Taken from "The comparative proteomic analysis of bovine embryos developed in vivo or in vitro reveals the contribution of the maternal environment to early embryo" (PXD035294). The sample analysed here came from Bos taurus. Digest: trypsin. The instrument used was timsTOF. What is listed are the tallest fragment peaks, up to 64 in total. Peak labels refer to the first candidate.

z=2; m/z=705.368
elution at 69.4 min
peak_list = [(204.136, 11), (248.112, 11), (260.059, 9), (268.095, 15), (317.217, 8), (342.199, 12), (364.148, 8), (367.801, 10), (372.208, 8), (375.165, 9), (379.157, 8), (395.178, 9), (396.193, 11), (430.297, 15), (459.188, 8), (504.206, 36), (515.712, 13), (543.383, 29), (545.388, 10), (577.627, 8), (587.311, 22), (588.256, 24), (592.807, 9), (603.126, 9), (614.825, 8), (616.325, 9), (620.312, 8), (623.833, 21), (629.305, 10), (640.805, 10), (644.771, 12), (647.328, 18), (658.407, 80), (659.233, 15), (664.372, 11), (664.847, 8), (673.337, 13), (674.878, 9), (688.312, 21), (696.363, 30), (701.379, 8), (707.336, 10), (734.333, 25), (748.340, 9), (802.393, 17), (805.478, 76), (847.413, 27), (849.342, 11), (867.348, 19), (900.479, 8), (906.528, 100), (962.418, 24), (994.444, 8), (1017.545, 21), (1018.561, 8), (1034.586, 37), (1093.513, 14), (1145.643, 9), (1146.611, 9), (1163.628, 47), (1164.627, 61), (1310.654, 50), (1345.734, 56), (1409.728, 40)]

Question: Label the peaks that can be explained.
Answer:
204.136  y2
317.217  y3
342.199  internal-DLL
364.148  internal-TFD
430.297  y4
504.206  b4
543.383  y5
647.328  y11-NH3(2+)
658.407  y6
696.363  precursor-H2O(2+)
805.478  y7
849.342  b7-H2O
867.348  b7
906.528  y8
962.418  b8-H2O
1017.545  y9-NH3
1034.586  y9
1093.513  b9
1146.611  y10-NH3
1163.628  y10
1164.627  y10 13C
1310.654  y11
1409.728  precursor

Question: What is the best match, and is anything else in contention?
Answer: VM(ox)EQTFDLLIGK
Reliability: 99%

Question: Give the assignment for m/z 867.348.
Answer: m/z 867.348 corresponds to b7, i.e. the first 7 residues (VMEQTFD), charge 1+.